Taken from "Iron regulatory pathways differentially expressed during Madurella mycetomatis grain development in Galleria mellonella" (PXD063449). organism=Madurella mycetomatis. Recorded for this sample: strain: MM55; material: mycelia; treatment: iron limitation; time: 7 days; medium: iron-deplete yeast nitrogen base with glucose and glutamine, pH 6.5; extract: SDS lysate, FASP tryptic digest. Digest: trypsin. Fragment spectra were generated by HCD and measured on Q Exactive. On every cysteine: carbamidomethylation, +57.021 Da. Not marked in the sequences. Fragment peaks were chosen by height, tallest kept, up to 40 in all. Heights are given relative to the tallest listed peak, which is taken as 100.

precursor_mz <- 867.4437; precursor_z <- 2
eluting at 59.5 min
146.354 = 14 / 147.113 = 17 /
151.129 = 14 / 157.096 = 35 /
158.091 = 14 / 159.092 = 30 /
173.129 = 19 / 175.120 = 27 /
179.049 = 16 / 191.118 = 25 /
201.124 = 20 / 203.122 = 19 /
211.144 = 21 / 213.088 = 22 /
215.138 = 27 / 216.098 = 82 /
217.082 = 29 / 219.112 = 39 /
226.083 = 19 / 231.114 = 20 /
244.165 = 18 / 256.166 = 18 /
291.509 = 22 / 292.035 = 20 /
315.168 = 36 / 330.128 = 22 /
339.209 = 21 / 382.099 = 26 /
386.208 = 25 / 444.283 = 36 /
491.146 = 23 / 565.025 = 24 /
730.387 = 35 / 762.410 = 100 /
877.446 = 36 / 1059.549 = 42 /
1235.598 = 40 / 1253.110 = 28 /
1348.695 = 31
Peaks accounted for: 175.120 y1 +R | 762.410 y6 | 877.446 y7 +D | 1235.598 y11 | 1348.695 y12 +L | 216.098 b2 +TN | 315.168 b3 +V | 386.208 b4 +A | 158.091 y1-17 | 256.166 ALA internal
Matches:
  TNVALAASEDPETFLR, 0.85
Chemical formula: C75H120N20O27
Mass error: +5.6 ppm
Cleavages seen: 7 of 15
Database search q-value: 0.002
Source protein: Pyrimidine-specific ribonucleoside hydrolase RihA (MMYC01_202849, A0A175W8S5)
Location: 181-196
Species: Madurella mycetomatis
Order not shown by the fragments: T1-N2, A6-E9, P11-L15